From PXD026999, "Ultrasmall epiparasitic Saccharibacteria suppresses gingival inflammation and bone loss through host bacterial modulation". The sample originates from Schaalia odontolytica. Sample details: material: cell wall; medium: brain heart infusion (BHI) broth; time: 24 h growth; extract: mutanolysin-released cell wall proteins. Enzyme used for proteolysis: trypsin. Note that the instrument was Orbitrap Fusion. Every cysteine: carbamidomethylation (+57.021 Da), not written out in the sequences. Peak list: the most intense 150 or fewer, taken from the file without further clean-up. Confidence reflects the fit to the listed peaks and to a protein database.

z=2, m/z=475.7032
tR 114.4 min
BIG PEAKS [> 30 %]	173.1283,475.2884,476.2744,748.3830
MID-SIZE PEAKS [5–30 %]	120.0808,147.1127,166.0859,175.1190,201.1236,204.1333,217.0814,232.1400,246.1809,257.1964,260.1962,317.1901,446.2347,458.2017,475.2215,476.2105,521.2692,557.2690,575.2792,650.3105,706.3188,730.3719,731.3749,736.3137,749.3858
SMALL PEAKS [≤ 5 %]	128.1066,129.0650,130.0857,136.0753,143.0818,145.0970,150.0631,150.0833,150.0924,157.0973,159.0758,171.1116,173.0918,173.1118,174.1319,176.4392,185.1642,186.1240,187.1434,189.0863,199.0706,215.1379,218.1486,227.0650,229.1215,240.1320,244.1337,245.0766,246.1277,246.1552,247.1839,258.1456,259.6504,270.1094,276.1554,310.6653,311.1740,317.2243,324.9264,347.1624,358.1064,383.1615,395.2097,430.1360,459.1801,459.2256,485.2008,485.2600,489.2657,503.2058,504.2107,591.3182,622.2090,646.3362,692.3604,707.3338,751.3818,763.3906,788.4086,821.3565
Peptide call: EDMEEAAR
Posterior probability: 90%
Modifications: none
Chemical formula: C36H59N11O17S
Theoretical neutral mass: 949.3811 Da
Error: +11.3 ppm
Share of listed intensity explained: 12%
Cleavages seen: 6 of 7
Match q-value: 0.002
Precursor neutral mass: 949.392 Da
Stretches of unproven order: E1-D2
Peak annotations:
ion	m/z
y5	575.2792
y4	446.2347
y1	175.1190
y5-H2O	557.2690
y6	706.3188
a2	217.0814
y3	317.1901
y2	246.1552
b3-H2O	358.1064
b2-H2O	227.0650
b2	245.0766